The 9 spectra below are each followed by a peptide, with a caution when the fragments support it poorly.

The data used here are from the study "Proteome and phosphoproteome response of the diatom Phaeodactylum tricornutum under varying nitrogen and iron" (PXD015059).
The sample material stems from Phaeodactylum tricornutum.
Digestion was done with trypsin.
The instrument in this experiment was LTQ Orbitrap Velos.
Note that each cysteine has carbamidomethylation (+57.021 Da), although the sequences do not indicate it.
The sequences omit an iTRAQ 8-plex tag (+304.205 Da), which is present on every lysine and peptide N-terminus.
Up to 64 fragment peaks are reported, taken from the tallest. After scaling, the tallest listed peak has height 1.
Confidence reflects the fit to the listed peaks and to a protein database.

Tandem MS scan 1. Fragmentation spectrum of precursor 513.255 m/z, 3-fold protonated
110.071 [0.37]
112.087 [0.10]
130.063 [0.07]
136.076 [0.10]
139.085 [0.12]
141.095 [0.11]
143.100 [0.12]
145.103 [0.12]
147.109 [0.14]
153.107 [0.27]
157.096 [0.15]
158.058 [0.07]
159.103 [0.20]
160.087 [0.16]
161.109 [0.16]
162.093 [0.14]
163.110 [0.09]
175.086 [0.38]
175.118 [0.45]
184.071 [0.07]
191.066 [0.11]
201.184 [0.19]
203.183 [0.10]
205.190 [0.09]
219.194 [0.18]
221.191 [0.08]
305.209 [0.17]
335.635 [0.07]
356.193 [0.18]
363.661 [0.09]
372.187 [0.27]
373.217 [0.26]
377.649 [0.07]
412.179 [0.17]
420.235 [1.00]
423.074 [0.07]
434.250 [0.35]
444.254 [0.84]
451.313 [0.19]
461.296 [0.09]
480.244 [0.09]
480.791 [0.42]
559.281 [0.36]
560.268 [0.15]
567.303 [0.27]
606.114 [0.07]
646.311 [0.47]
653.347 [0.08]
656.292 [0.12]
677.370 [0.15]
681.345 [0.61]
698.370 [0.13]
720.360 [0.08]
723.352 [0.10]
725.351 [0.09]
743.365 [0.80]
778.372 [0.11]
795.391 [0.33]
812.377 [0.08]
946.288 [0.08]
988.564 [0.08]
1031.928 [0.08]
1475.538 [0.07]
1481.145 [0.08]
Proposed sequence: DFNNPSDAPTR (almost certain, 99%)
Intensity explained: 49%
Cleavages seen: 9 of 10
Protein: Uncharacterized protein (PTTT1_LOCUS39335, A0A8J9X6U3)
Taxon: Phaeodactylum tricornutum
Observed mass: 1536.743 Da
Explained peaks: 112.087 imm R-NH3; 175.118 y1; 305.209 tag ion; 356.193 y3-NH3; 372.187 y7++; 373.217 y3; 420.235 b1; 444.254 y4; 559.281 y5; 567.303 b2; 646.311 y6; 653.347 a3; 681.345 b3; 725.351 y7-H2O; 743.365 y7; 795.391 b4

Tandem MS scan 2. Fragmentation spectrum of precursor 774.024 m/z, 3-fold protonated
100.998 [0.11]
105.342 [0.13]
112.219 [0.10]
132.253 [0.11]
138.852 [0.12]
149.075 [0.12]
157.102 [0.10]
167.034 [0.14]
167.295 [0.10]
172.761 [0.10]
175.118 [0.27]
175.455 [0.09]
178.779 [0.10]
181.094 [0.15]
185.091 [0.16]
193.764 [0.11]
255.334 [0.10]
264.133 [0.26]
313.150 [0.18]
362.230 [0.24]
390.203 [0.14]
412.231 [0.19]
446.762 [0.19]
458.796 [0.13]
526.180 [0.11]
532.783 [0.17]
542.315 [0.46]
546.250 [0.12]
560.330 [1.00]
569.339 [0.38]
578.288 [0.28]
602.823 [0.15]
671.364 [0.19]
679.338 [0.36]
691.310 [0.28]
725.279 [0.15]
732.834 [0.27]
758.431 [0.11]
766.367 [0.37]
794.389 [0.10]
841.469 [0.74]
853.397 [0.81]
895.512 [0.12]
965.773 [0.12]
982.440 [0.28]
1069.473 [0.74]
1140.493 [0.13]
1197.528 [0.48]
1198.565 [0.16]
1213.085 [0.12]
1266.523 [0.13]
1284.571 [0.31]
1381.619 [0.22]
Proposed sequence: GPTPTT[+79.9663]PSGASESSTTSSQR (almost certain, 98%)
Intensity explained: 64%
Cleavages seen: 15 of 19
Protein: Uncharacterized protein (PTTT1_LOCUS33967, A0A8J9X5G6)
Taxon: Phaeodactylum tricornutum
Observed mass: 2319.050 Da
Explained peaks: 175.118 y1; 185.091 int. PS; 313.150 int. PSGA; 362.230 b1; 390.203 y3; 542.315 b3-H2O; 560.330 b3; 578.288 y5; 679.338 y6; 691.310 y14++; 732.834 y15-H3PO4++; 758.431 b5; 766.367 y7; 841.469 b6-H3PO4; 853.397 y8; 982.440 y9; 1069.473 y10; 1140.493 y11; 1197.528 y12; 1284.571 y13; 1381.619 y14

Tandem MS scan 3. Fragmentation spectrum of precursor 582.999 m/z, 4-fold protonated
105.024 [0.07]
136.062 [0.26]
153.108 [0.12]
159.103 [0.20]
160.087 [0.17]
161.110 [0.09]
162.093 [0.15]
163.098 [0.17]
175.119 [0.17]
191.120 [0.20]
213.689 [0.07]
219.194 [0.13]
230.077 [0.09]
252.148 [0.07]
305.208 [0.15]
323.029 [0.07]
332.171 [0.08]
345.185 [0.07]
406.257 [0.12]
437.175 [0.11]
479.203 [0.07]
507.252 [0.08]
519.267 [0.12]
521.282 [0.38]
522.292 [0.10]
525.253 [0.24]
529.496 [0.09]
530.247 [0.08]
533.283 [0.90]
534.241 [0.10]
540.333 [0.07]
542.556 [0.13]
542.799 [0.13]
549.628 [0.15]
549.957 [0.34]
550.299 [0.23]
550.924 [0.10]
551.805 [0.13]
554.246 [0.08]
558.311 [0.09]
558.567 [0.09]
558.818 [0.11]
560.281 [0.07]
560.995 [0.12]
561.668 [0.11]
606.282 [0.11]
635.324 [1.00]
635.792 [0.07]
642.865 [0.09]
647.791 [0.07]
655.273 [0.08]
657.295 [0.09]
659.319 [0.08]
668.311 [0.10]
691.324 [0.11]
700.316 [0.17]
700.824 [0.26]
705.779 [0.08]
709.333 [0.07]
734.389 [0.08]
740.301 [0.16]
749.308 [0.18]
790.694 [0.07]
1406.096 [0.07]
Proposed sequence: TDNVSTT[+79.9663]DRS[+79.9663]THLM[+15.9949]DR (less likely, 30%) / TDNVSTT[+79.9663]DRST[+79.9663]HLM[+15.9949]DR (less likely, 20%) / TDNVSTTDRS[+79.9663]T[+79.9663]HLM[+15.9949]DR (less likely, 15%) / TDNVST[+79.9663]TDRS[+79.9663]THLM[+15.9949]DR (less likely, 10%)
Observed mass: 2327.967 Da
Explained peaks (first sequence): 175.119 y1; 305.208 tag ion; 406.257 b1; 437.175 y3; 507.252 y8-H3PO4++; 521.282 b2; 635.324 b3; 655.273 y10-H3PO4++; 705.779 y11-H3PO4++; 734.389 b4; 749.308 y12-H3PO4++

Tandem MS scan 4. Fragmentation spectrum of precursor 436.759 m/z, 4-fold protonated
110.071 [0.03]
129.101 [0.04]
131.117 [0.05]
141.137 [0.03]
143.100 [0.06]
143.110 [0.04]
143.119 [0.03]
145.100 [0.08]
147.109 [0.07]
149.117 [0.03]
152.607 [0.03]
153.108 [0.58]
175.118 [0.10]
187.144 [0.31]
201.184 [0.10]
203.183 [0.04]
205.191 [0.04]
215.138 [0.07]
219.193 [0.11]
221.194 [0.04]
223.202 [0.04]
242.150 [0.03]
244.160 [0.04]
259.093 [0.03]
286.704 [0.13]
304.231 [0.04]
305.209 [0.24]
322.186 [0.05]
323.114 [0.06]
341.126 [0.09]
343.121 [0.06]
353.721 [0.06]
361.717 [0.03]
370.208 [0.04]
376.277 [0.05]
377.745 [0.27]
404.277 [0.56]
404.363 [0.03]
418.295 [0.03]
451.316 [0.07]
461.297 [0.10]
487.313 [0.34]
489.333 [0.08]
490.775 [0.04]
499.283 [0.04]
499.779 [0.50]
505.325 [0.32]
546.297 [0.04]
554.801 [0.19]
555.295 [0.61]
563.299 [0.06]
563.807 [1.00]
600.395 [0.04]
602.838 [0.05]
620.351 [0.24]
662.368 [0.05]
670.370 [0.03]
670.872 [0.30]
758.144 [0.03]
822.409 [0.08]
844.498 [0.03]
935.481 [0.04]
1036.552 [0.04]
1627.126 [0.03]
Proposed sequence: VTLQEDKFR (almost certain, 99%)
Intensity explained: 64%
Cleavages seen: 7 of 8
Protein: Uncharacterized protein (PTTT1_LOCUS765, A0A8J9WZ54)
Taxon: Phaeodactylum tricornutum
Observed mass: 1743.007 Da
Explained peaks: 175.118 y1; 187.144 int. TL-CO; 215.138 int. TL; 242.150 int. LQ; 305.209 tag ion; 322.186 y2; 377.745 y3++; 404.277 b1; 487.313 b2-H2O; 490.775 y5-H2O++; 499.779 y5++; 505.325 b2; 554.801 y6-H2O++; 555.295 y6-NH3++; 563.807 y6++; 600.395 b3-H2O; 620.351 y7++; 670.872 y8++

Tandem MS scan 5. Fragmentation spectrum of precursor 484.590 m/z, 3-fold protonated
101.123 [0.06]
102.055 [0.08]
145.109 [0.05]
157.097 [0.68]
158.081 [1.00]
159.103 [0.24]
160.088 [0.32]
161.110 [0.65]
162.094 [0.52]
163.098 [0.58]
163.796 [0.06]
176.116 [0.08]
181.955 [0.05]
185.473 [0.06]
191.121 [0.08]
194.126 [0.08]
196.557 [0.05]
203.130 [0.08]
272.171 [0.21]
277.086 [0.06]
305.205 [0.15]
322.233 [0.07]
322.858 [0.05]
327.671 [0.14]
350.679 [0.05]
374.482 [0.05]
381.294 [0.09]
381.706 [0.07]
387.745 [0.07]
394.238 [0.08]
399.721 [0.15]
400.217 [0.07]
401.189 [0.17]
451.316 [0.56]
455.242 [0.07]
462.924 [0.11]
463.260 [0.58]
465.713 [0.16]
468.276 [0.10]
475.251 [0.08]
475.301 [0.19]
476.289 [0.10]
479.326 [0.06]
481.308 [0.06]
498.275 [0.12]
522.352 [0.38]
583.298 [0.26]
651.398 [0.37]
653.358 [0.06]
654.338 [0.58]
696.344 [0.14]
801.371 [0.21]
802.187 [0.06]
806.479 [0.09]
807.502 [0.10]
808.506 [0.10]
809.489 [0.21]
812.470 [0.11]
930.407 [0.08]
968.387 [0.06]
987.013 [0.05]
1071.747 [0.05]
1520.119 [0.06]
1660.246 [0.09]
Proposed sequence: YDAM[+15.9949]EAK (almost certain, 99%)
Intensity explained: 29%
Cleavages seen: 6 of 6
Protein: Uncharacterized protein (PTTT1_LOCUS17549, A0A8J9X3T6)
Taxon: Phaeodactylum tricornutum
Observed mass: 1450.748 Da
Explained peaks: 102.055 imm E; 399.721 y4++; 451.316 y1; 463.260 p-CH4SO+++; 468.276 b1; 522.352 y2; 583.298 b2; 651.398 y3; 654.338 b3; 801.371 b4; 930.407 b5

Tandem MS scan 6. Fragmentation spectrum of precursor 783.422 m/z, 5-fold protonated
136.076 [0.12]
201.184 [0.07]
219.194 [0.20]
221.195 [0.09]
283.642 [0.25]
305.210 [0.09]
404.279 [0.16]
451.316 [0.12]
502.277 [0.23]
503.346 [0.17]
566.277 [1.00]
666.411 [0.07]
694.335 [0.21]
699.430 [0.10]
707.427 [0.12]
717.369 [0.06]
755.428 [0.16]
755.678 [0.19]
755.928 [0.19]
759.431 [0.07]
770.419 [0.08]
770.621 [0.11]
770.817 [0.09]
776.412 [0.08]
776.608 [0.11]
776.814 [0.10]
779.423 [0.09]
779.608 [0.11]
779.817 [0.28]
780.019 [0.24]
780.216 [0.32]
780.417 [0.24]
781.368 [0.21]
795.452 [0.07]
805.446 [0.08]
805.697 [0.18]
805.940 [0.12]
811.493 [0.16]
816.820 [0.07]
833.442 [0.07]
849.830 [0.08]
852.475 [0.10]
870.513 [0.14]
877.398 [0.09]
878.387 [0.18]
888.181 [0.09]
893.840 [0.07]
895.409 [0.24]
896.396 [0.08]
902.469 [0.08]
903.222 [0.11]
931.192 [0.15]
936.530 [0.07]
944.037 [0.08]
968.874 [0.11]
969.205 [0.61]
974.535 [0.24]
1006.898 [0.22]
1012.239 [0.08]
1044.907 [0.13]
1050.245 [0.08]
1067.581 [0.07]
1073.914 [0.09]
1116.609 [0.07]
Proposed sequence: VVYEGLKGGLDFLKDDENINSQPFM[+15.9949]R (almost certain, 99%)
Intensity explained: 66%
Cleavages seen: 17 of 25
Protein: Ribulose bisphosphate carboxylase large chain (rbcL, Q9TK52)
Taxon: Phaeodactylum tricornutum
Observed mass: 3912.074 Da
Explained peaks: 136.076 imm Y; 283.642 y4++; 305.210 tag ion; 404.279 b1; 502.277 y4-CH4SO; 503.346 b2; 566.277 y4; 666.411 b3; 694.335 y5; 699.430 b7++; 717.369 y6-CH4SO; 770.621 p-CH4SO^5; 770.817 p-CH4SO^5 M+1; 779.817 p-H2O^5; 780.019 p-NH3^5; 780.216 p-NH3^5 M+1; 780.417 p-NH3^5 M+2; 781.368 y6; 795.452 b4; 811.493 b14+++; 849.830 b15+++; 852.475 b5; 870.513 b11++; 877.398 y7-H2O; 878.387 y7-NH3; 888.181 b16+++; 895.409 y7; 931.192 b17+++; 944.037 b12++; 969.205 b18+++; 1006.898 b19+++; 1044.907 b20+++; 1073.914 b21+++; 1116.609 b22+++

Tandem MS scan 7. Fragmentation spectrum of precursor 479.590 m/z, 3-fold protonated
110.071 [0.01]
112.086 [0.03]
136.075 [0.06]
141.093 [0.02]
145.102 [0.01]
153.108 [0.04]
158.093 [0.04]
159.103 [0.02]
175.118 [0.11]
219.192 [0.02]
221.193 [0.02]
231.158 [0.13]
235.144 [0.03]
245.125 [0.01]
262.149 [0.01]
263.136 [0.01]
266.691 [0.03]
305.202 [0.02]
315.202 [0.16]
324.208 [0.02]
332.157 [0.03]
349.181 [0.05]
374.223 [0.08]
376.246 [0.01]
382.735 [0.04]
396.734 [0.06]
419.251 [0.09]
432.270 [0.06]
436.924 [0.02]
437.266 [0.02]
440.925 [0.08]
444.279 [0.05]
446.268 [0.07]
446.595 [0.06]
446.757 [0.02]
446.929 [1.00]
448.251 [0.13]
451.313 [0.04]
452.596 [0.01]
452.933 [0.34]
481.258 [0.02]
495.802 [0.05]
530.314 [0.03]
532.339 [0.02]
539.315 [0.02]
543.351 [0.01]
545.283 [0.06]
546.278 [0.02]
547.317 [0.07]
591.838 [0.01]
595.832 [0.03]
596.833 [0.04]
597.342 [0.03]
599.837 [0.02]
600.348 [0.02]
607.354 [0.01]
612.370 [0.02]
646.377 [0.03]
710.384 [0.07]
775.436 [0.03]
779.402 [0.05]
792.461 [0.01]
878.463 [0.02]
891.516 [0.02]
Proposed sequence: RVS[+79.9663]YVVSSR (almost certain, 99%)
Intensity explained: 59%
Cleavages seen: 7 of 8
Protein: Uncharacterized protein (PTTT1_LOCUS14510, A0A8J9X206)
Taxon: Phaeodactylum tricornutum
Observed mass: 1435.748 Da
Explained peaks: 112.086 imm R-NH3; 136.075 imm Y; 158.093 y1-NH3; 175.118 y1; 231.158 b1++; 235.144 int. YV-CO; 245.125 y2-NH3; 262.149 y2; 263.136 int. YV; 315.202 b3-H3PO4++; 332.157 y3-NH3; 349.181 y3; 396.734 b4-H3PO4++; 446.268 b5-H3PO4++; 446.929 p-H3PO4+++; 448.251 y4; 495.802 b6-H3PO4++; 539.315 b7-H3PO4++; 543.351 b2-NH3; 547.317 y5; 710.384 y6; 779.402 y7-H3PO4; 792.461 b4-H3PO4; 878.463 y8-H3PO4

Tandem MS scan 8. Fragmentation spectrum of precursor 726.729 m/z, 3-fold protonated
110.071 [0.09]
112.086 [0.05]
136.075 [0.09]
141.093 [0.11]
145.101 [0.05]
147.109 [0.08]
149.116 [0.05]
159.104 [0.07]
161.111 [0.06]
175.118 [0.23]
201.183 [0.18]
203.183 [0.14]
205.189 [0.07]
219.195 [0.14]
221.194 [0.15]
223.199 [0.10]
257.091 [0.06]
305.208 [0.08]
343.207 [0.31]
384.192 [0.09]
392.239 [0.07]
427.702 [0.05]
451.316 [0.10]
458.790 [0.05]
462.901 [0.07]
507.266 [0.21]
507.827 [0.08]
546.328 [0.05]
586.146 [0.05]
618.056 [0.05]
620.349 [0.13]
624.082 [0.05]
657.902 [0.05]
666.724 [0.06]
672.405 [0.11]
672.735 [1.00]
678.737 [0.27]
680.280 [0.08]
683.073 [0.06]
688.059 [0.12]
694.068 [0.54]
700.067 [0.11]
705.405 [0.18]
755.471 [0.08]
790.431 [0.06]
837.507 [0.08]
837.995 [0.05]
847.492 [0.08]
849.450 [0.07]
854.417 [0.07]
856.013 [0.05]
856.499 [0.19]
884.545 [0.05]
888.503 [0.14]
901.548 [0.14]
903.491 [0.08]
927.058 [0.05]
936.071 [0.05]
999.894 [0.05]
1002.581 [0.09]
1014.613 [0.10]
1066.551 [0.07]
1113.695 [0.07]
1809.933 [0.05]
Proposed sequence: SDLM[+15.9949]SIVLGKS[+79.9663]PAR (almost certain, 99%)
Intensity explained: 29%
Cleavages seen: 7 of 13
Protein: Uncharacterized protein (PTTT1_LOCUS22019, A0A8J9T2V9)
Taxon: Phaeodactylum tricornutum
Observed mass: 2177.165 Da
Explained peaks: 112.086 imm R-NH3; 175.118 y1; 305.208 tag ion; 343.207 y3; 392.239 b1; 507.266 b2; 507.827 y7-H3PO4++; 620.349 b3; 694.068 p-H3PO4+++; 854.417 b5; 901.548 y6-H3PO4; 1014.613 y7-H3PO4; 1066.551 b7; 1113.695 y8-H3PO4

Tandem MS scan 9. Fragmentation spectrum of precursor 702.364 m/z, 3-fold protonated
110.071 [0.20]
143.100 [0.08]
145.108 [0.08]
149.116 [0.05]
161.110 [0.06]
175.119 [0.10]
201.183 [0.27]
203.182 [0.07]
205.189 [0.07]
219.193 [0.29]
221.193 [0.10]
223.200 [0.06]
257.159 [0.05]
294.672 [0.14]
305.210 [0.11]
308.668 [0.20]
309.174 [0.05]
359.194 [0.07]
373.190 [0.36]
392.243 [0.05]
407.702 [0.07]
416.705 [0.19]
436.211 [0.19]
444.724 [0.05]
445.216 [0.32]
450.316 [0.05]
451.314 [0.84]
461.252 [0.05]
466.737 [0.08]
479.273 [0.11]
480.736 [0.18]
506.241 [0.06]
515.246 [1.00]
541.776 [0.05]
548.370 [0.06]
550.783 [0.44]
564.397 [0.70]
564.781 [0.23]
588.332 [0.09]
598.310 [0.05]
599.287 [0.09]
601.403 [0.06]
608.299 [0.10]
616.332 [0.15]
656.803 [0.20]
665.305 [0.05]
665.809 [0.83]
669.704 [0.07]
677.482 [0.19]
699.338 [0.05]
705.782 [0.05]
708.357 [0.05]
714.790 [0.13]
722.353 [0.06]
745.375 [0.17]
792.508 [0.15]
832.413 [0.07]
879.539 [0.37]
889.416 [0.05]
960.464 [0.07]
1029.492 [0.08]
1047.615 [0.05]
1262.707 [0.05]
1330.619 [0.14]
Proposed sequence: SSHESGAS[+79.9663]VSDIIK (almost certain, 99%)
Intensity explained: 72%
Cleavages seen: 12 of 13
Protein: PDZ domain-containing protein (PTTT1_LOCUS9813, A0A8J9X1N9)
Taxon: Phaeodactylum tricornutum
Observed mass: 2104.070 Da
Explained peaks: 110.071 imm H; 305.210 tag ion; 308.668 b3++; 373.190 b4++; 392.243 b1; 407.702 b5-H2O++; 416.705 b5++; 436.211 b6-H2O++; 445.216 b6++; 451.314 y1; 479.273 b2; 480.736 b7++; 515.246 b8-H3PO4++; 564.397 y2; 564.781 b9-H3PO4++; 588.332 a3; 608.299 b10-H3PO4++; 616.332 b3; 665.809 b11-H3PO4++; 669.704 p-H3PO4+++; 677.482 y3; 705.782 b11-H2O++; 714.790 b11++; 722.353 b12-H3PO4++; 745.375 b4; 792.508 y4; 832.413 b5; 879.539 y5; 889.416 b6; 960.464 b7; 1029.492 b8-H3PO4; 1047.615 y7-H3PO4; 1262.707 y10-H3PO4; 1330.619 b11-H3PO4